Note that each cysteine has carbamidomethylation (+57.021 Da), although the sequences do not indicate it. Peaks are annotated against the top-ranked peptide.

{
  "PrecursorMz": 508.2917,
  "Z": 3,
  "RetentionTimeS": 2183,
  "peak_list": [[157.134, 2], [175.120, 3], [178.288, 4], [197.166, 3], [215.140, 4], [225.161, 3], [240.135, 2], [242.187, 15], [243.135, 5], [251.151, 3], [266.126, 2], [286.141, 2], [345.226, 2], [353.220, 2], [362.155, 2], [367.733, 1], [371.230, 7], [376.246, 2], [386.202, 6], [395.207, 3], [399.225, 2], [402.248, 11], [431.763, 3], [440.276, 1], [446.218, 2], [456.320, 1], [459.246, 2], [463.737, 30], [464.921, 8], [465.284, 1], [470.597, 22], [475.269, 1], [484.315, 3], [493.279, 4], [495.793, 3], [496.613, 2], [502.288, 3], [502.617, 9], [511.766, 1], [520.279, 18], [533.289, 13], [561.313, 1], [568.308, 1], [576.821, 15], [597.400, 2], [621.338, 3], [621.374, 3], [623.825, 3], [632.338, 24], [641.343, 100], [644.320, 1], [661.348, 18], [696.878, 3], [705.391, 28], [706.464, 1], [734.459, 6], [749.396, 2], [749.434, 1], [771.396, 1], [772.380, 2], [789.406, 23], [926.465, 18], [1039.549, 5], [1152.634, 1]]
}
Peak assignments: 175.120 y(1), 345.226 y(3), 402.248 y(4), 533.289 y(5), 661.348 y(6), 789.406 y(7), 395.207 y(7)++, 926.465 y(8), 463.737 y(8)++, 1039.549 y(9), 520.279 y(9)++, 1152.634 y(10), 576.821 y(10)++, 641.343 y(11)++, 705.391 y(12)++, 470.597 y(12)+++, 242.187 b(2), 371.230 b(3), 484.315 b(4), 597.400 b(5), 734.459 b(6), 367.733 b(6)++, 431.763 b(7)++, 495.793 b(8)++, 561.313 b(9)++, 644.320 y(6)-NH3, 772.380 y(7)-NH3, 511.766 y(9)-NH3++, 568.308 y(10)-NH3++, 632.338 y(11)-H2O++, 696.878 y(12)-NH3++, 225.161 b(2)-NH3, 353.220 b(3)-H2O, 456.320 a(4), 706.464 a(6), 502.288 precursor-H2O+++, 502.617 precursor-NH3+++, 215.140 int EI-CO, 243.135 int EI, 251.151 int IH, 266.126 int HQ, 493.279 int EIIH
Ranked matches:
1. LKEIIHQQMGGLR, 99%
Mods: none
Elemental formula: C66H115N21O18S
Calculated mass: 1521.8450 Da
Mass error: +5.4 ppm
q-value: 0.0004
Protein: Inosine-5'-monophosphate dehydrogenase (guaB, P0ADG8)
Organism: Escherichia coli
Neutral mass: 1521.853 Da
Order taken from the database: G11-L12

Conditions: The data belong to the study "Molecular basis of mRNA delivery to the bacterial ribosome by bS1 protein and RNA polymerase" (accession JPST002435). Species: Escherichia coli. Sample conditions: fraction: peptide SEC fraction 11. Proteins were cut into peptides with trypsin. Instrument and fragmentation method: Orbitrap Fusion Lumos, HCD.